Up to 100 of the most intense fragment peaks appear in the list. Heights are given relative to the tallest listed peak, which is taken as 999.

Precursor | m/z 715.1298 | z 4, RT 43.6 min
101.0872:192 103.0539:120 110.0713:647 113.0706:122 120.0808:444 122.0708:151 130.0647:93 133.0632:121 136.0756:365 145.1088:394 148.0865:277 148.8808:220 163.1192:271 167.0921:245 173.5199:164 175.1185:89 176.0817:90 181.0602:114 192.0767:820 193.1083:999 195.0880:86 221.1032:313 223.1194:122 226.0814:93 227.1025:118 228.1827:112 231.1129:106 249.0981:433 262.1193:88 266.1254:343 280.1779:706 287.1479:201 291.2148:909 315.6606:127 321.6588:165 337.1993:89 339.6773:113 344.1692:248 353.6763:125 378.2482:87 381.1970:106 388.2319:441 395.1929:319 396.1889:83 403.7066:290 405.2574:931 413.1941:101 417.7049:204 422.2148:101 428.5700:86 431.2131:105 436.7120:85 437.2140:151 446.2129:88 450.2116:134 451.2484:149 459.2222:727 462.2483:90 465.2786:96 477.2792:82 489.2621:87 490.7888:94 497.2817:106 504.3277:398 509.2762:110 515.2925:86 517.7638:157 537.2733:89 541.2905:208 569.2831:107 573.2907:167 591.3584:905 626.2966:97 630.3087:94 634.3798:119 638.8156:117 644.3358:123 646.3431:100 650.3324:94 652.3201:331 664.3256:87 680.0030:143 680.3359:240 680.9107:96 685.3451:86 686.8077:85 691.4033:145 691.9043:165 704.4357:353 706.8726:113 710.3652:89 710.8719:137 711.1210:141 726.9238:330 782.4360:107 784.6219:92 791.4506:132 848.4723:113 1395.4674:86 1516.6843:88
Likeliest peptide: [iTRAQ4plex]-AH[Carbamidomethyl]YGGFTVQNEANK[iTRAQ4plex]YQISVNK[iTRAQ4plex] (70%); alternatively another sequence or form (30%)
Fragment ions: 110.0713 [imm H], 120.0808 [imm F], 136.0756 [imm Y], 145.1088 [tag ion], 262.1193 [internal GGF], 287.1479 [b3^2], 291.2148 [y1], 315.6606 [b4^2], 344.1692 [b5^2], 388.2319 [y2-17], 405.2574 [y2], 417.7049 [b6^2], 459.2222 [b7-18^2], 504.3277 [y3], 517.7638 [b8^2], 573.2907 [b3], 591.3584 [y4], 630.3087 [b4], 634.3798 [y8^2], 638.8156 [b10^2], 691.4033 [y9^2], 691.9043 [y9^2 13C], 704.4357 [y5], 710.8719 [prec-17^4], 711.1210 [prec-17^4 13C], 726.9238 [y10^2], 782.4360 [y11-18^2], 791.4506 [y11^2], 848.4723 [y12^2]

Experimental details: Sample from Homo sapiens. Sample conditions: material: brain vessel tissue; groups in itraq mix: control and three intracranial aneurysm subgroups (pooled). Proteins were subjected to digestion with trypsin. Instrument used: LTQ Orbitrap. Fragmentation used: HCD.